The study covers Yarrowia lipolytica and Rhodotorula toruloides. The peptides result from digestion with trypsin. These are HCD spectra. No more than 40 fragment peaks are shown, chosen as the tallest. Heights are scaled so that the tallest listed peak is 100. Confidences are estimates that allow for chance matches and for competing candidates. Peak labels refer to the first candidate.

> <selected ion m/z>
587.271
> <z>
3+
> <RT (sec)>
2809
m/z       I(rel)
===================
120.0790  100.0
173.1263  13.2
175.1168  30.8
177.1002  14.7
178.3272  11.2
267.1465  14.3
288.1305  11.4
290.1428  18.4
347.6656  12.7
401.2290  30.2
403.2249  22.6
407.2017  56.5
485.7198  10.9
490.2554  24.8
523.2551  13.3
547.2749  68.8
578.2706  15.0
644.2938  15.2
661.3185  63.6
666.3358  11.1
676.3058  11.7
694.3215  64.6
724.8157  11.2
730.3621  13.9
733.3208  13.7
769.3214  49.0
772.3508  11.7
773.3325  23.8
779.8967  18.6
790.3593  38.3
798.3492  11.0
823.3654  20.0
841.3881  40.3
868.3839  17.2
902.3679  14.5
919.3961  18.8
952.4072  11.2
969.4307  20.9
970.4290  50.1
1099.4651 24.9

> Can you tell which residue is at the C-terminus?
It is arginine (R).

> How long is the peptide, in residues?
The peptide has 14 residues.

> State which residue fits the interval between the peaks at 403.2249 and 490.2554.
The gap comes to 87.0305. The residue that fits is serine (S), residue mass 87.0320.

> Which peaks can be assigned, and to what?
120.08 imm. F; 547.27 y5; 694.32 b5; 661.32 y6; 970.43 b7; 841.39 b6; 790.36 y7; 175.12 y1; 1099.47 b8; 490.26 y4; 773.33 y7-17; 403.22 y3; 919.40 y8; 290.14 y2; 644.29 y6-17; 902.37 y8-17; 267.15 a2; 733.32 y12^2; 347.67 b5^2; 676.31 b5-18; 772.35 y7-18; 724.82 y12-17^2; 798.35 y13-17^2; 485.72 b7^2

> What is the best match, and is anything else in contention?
{"FFRQDFEENGSLDR": "99%"}

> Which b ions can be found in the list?
b5, b6, b7 and b8.

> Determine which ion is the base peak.
The peak at m/z 120.0790 is imm. F: the immonium ion of phenylalanine.

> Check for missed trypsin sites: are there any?
The count is 1, after R3.

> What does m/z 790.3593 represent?
m/z 790.3593: y7, the last 7 residues (ENGSLDR), charge 1+.